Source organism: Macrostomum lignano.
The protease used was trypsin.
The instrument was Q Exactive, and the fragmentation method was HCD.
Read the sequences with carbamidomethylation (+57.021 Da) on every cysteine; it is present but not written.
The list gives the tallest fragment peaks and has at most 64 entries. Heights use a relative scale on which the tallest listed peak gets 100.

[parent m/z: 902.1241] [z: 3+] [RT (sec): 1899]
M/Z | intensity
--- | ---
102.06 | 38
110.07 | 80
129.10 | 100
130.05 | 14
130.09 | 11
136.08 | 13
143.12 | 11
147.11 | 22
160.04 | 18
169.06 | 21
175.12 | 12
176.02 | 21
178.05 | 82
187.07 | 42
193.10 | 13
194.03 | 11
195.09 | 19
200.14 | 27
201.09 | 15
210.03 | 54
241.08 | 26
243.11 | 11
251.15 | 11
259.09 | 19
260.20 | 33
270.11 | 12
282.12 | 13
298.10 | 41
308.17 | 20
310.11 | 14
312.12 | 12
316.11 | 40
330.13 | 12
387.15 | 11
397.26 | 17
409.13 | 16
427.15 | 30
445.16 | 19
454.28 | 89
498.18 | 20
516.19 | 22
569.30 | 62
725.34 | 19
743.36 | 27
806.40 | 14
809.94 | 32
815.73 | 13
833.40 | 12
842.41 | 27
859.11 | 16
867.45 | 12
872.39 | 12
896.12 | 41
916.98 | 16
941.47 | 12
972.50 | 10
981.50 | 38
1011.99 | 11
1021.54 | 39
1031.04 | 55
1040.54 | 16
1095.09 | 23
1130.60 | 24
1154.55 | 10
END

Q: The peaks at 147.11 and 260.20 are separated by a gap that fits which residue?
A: Taking the difference yields 113.09, in agreement with leucine or isoleucine (L/I), residue mass 113.08.

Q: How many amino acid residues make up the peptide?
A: It contains 24 residues.

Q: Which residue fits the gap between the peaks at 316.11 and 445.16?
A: A difference of 129.05 is observed; it matches glutamate (E), residue mass 129.04.

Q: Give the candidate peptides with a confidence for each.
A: EGEEAKVEVDLVNRDPNQLN(+0.98)GHLK
Certainty: firm, 98%

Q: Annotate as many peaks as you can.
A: a1 102.06, immonium H 110.07, y1-H2O 129.10, y1-NH3 130.09, y1 147.11, b2-H2O 169.06, b2 187.07, int. GH 195.09, int. AK 200.14, int. EA 201.09, int. EE-H2O 241.08, int. NQ 243.11, int. HL 251.15, int. EE 259.09, y2 260.20, b3-H2O 298.10, int. GHL 308.17, int. N(+0.98)GH 310.11, int. EEA-H2O 312.12, b3 316.11, int. EEA 330.13, int. GEEA 387.15, y3 397.26, b4-H2O 427.15, b4 445.16, y4 454.28, b5-H2O 498.18, b5 516.19, y5 569.30, b7-H2O 725.34, b7 743.36, y14 2+ 809.94, b15-H2O 2+ 833.40, b15 2+ 842.41, y23 3+ 859.11, y15 2+ 867.45, b8 872.39, parent-H2O 3+ 896.12, y16 2+ 916.98, y17-H2O 2+ 972.50, y17 2+ 981.50, b18 2+ 1011.99, y9 1021.54, y18 2+ 1031.04, y19 2+ 1095.09, y20 2+ 1130.60, b21 2+ 1154.55